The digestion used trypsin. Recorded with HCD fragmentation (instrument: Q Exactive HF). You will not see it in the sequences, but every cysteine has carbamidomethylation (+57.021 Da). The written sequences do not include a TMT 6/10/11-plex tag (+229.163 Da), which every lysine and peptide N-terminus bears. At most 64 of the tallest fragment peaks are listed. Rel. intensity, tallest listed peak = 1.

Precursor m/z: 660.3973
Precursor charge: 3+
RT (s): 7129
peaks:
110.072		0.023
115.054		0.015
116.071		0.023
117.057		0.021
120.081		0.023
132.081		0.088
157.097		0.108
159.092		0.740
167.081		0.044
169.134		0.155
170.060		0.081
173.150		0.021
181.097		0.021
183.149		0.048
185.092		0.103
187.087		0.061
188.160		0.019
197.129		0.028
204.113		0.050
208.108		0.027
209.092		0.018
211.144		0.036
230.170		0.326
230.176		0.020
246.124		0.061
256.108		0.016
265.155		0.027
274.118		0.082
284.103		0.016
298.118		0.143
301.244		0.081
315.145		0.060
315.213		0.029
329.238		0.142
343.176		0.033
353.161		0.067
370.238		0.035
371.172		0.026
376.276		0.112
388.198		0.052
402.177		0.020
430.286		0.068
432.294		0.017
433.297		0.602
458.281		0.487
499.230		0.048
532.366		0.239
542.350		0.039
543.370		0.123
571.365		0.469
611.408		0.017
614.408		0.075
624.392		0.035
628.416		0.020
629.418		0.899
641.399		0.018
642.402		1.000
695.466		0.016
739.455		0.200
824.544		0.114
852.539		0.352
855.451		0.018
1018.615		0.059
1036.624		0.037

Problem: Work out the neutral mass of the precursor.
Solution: 1978.170 Da, found by subtracting 1.00728 from the m/z and multiplying the difference by 3.

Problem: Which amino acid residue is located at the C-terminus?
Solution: Lysine [K].

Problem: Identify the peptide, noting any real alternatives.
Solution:
1) VELAPLPSWQPVGK | 0.99

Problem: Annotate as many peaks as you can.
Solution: [(157.10, "internal VG"), (159.09, "immonium W"), (167.08, "internal PS-H2O"), (169.13, "internal PV-CO"), (183.15, "internal PL-CO"), (185.09, "internal PS"), (197.13, "internal PV"), (211.14, "internal PL"), (230.17, "whole tag"), (246.12, "internal SW-CO"), (256.11, "internal SW-H2O"), (274.12, "internal SW"), (301.24, "a1"), (315.15, "internal WQ"), (315.21, "y4²⁺"), (329.24, "b1"), (353.16, "internal PSW-H2O"), (371.17, "internal PSW"), (376.28, "y1"), (402.18, "internal SWQ"), (430.29, "a2"), (433.30, "y2"), (458.28, "b2"), (499.23, "internal PSWQ"), (532.37, "y3"), (543.37, "a3"), (571.37, "b3"), (611.41, "y4-H2O"), (614.41, "a4"), (624.39, "b4-H2O"), (629.42, "y4"), (642.40, "b4"), (739.46, "b5"), (824.54, "a6"), (852.54, "b6"), (1018.62, "b8-H2O"), (1036.62, "b8")]

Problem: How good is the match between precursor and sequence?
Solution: The expected m/z is 660.3959, making the error +2.2 ppm.